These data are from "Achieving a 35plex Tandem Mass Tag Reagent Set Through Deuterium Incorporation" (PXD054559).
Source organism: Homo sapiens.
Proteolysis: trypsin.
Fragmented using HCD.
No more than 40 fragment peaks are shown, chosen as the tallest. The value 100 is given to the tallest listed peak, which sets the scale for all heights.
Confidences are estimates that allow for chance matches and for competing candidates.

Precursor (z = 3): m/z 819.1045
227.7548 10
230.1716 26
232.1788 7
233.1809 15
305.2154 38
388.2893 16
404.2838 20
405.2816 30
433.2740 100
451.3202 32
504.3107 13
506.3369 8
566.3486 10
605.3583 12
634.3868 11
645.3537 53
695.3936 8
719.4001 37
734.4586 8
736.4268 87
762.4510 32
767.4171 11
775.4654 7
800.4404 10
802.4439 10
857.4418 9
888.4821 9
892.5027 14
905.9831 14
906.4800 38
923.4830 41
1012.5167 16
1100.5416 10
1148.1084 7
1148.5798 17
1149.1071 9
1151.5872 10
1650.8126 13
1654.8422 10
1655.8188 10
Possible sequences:
#1 [TMTpro]-QPDPDENK[TMTpro]PMEDK[TMTpro] | almost certain, 99%
Mods: a TMTpro tag on the N-terminus, a TMTpro tag on K8 and a TMTpro tag on K13 | Chemical formula: C87[13C]21H174N20[15N]6O35S | Calculated monoisotopic mass: 2454.2882 Da | Matched intensity: 41% | Backbone bonds with an ion: 7 of 12 | Taxon: Homo sapiens | Neutral mass: 2454.292 Da | Residues whose order the peaks leave open: P2-D3, P4-D5, E6-K8, P9-M10
Labelled peaks:
| m/z | ion |
|---|---|
| 433.2740 | b1 |
| 645.3537 | b3 |
| 923.4830 | y5 |
| 305.2154 | cleaved tag |
| 451.3202 | y1 |
| 405.2816 | a1 |
| 905.9831 | y10++ |
| 566.3486 | y2 |
| 857.4418 | b5 |
| 888.4821 | internal-PDENK[TMTpro] |
| 695.3936 | y3 |